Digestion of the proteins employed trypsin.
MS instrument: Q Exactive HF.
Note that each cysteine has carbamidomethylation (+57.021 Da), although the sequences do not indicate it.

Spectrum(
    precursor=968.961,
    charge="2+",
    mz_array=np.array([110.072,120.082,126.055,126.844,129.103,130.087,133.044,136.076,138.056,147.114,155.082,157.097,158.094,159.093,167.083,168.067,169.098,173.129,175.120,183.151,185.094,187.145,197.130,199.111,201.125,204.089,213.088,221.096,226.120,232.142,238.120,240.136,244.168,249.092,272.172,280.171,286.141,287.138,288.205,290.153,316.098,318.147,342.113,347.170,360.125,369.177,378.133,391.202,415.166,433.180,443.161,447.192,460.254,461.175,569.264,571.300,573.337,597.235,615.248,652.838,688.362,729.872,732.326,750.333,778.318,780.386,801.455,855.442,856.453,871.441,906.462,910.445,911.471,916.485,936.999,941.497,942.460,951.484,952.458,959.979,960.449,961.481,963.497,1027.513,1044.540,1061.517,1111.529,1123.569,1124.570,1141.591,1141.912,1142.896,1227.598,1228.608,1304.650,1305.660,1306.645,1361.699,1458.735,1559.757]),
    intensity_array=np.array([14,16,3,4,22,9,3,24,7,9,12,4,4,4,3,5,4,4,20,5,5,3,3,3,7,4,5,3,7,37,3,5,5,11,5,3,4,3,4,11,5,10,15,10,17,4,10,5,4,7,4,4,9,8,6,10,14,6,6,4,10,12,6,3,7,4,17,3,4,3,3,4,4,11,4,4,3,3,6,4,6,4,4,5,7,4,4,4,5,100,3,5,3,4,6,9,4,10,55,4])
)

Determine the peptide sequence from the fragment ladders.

Neutral mass 1935.907 Da (precursor m/z 968.961, 2+).

Here is the y series, read from the C-terminus and starting from water plus a proton (19.018):
y1 175.120: +156.102 = R
y2 232.142: +57.022 = G
y3 347.170: +115.028 = D
y4 460.254: +113.084 = L/I
y5 573.337: +113.083 = L/I
y6 688.362: +115.025 = D
y7 801.455: +113.093 = L/I
y8 916.485: +115.030 = D
y9 1044.540: +128.055 = Q
y10 1141.591: +97.051 = P
y11 1304.650: +163.059 = Y
y13 1458.735: +154.085 = a mass that would fit G + P
Last y ion to MH+: 478.18 = a gap, not read here

What the steps support is [478.18][154.085]YPQDLDLLDGR; they leave the rest open. L is written for L/I.

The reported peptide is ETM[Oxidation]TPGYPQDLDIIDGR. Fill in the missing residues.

ETM[Oxidation]T weighs 478.173, for the gap of 478.18.
PG weighs 154.074, for the gap of 154.085.
The peptide's calculated mass is 1935.888 Da.

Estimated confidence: high
Peak identities:
136.076	Y immonium
155.082	int PG
158.094	y1-NH3
175.120	y1
199.111	int TP
213.088	b2-H2O
221.096	int TM[Oxidation]-CO
226.120	int PQ
232.142	y2
249.092	int TM[Oxidation]
286.141	int IDG
318.147	int PGY
347.170	y3
360.125	b3-H2O
378.133	b3
447.192	int TM[Oxidation]TP
460.254	y4
461.175	b4-H2O
569.264	b6-CH4SO
571.300	y10^2
573.337	y5
615.248	b6-H2O
652.838	y11^2
688.362	y6
729.872	y13^2
732.326	b7-CH4SO
778.318	b7-H2O
780.386	y14^2
801.455	y7
916.485	y8
960.449	prec-NH3^2
1027.513	y9-NH3
1044.540	y9
1123.569	y10-H2O
1124.570	y10-NH3
1141.591	y10
1304.650	y11
1305.660	y11 isotope
1361.699	y12
1458.735	y13
1559.757	y14